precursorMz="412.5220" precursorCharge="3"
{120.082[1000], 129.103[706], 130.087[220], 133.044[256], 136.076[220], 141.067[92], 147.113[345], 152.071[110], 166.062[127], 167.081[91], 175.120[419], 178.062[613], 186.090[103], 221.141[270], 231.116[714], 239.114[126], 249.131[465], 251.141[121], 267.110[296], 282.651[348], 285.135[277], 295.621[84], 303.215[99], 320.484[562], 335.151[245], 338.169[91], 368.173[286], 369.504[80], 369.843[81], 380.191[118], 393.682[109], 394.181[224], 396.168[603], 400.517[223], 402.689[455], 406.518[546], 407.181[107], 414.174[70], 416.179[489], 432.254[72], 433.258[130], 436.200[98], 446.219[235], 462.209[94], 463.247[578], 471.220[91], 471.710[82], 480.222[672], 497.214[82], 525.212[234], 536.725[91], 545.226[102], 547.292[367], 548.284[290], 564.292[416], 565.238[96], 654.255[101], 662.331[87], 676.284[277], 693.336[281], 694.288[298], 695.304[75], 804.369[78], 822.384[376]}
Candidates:
1. EFHEETC[+57.0215]RK (confidence 0.99)
Molecular formula: C51H78N16O18S
Calculated mass: 1234.5401 Da
Error: +3.3 ppm
Intensity explained: 55%
Bonds covered: 7 of 8
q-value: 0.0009
Neutral mass: 1234.544 Da
Order not shown by the fragments: E1-F2
Peak assignments: 120.082 [immonium F]; 129.103 [y1-18]; 480.222 [y7^2+]; 396.168 [b3-18]; 463.247 [y3]; 320.484 [y7^3+]; 406.518 [parent-18^3+]; 402.689 [y6-18^2+]; 564.292 [y4]; 822.384 [y6]; 282.651 [y4^2+]; 147.113 [y1]; 267.110 [internal-HE]; 693.336 [y5]; 285.135 [internal-FH]; 133.044 [immonium C(cam)]; 446.219 [y3-17]; 525.212 [b4-18]; 130.087 [y1-17]; 239.114 [internal-HE-28]; 545.226 [b8^2+]; 654.255 [b5-18]; 303.215 [y2]; 338.169 [y5-18^2+]; 471.220 [y7-18^2+]; 471.710 [y7-17^2+]; 804.369 [y6-18]; 414.174 [b3]

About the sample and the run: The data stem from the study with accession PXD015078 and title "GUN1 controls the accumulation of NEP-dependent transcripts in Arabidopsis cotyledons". Species of origin: Arabidopsis thaliana. Experimental condition: strain: Col-0; genotype: wild type; material: seedlings (cotyledons); treatment: none (no lincomycin); time: 6 days after sowing; extract: soluble protein fraction. Peptides were produced with trypsin as the protease. The experiment used Q Exactive as its mass spectrometer.